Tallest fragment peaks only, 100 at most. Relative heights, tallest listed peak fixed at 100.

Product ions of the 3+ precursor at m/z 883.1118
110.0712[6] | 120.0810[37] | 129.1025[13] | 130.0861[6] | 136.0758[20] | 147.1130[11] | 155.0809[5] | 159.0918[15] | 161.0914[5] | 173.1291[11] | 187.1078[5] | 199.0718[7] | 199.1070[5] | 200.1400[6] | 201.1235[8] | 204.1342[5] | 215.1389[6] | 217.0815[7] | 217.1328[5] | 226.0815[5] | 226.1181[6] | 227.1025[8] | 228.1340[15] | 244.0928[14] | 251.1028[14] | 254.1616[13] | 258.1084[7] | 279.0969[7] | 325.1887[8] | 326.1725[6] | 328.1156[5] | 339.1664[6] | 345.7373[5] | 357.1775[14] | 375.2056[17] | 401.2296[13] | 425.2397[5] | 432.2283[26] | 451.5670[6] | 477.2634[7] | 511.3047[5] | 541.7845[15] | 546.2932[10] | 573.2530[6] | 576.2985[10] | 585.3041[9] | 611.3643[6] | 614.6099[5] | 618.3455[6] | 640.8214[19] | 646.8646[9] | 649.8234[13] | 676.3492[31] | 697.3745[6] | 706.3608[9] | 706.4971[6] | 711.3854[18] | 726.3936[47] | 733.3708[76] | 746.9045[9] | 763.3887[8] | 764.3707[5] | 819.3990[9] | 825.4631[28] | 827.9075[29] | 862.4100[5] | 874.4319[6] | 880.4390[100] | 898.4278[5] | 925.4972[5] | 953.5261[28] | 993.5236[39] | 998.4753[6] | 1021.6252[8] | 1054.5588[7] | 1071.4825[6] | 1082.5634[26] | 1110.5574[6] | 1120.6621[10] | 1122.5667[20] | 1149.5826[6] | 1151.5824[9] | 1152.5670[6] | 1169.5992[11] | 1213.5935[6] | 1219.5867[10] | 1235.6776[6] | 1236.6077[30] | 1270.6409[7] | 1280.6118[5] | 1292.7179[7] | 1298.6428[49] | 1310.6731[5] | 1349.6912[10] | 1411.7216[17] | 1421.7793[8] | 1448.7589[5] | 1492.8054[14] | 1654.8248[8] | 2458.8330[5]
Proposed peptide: RPFPLDVQESELNEIFGPFGPMK, 0.99
Formula: C122H183N29O35S; Theoretical neutral mass: 2646.3152 Da; Cleavages seen: 18 of 22; Protein's organism: Saccharomyces cerevisiae; Precursor neutral mass: 2646.314 Da; Order taken from the database: R1-P2, P4-L5, P18-F19, P21-M22
Ions assigned: 120.08 is immonium F; 129.10 is y1-H2O; 130.09 is y1-NH3; 147.11 is y1; 155.08 is GP internal; 199.07 is ES-H2O internal; 200.14 is VQ-CO internal; 217.08 is ES internal; 226.08 is NE-H2O internal; 228.13 is VQ internal; 244.09 is NE internal; 254.16 is b2; 258.11 is QE internal; 326.17 is PLD internal; 339.17 is VQE-H2O internal; 357.18 is VQE internal; 375.21 is y3; 401.23 is b3; 425.24 is PLDV internal; 432.23 is y4; 477.26 is b8++; 541.78 is b9++; 576.30 is b10-H2O++; 585.30 is b10++; 611.36 is b5; 640.82 is b11-H2O++; 649.82 is b11++; 676.35 is y6; 706.36 is b12++; 726.39 is b6; 733.37 is y7; 763.39 is b13++; 819.40 is b14-NH3++; 825.46 is b7; 827.91 is b14++; 880.44 is y8; 953.53 is b8; 993.52 is y9; 1082.56 is b9; 1122.57 is y10; 1151.58 is b10-H2O; 1152.57 is b10-NH3; 1169.60 is b10; 1219.59 is y11-NH3; 1236.61 is y11; 1270.64 is a11; 1298.64 is b11; 1349.69 is y12; 1411.72 is b12

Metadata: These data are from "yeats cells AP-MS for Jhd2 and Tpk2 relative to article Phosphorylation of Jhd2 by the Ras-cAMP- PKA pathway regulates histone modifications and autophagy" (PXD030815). Source species: Saccharomyces cerevisiae. Conditions of this sample: material: affinity-purified protein complexes from cell lysate; medium: YPD rich medium; time: grown to OD600 1.0; extract: anti-FLAG or IgG bead affinity purification, on-bead trypsin digest. The peptides come from proteins digested with trypsin. Instrument: Q Exactive HF; fragmentation: HCD.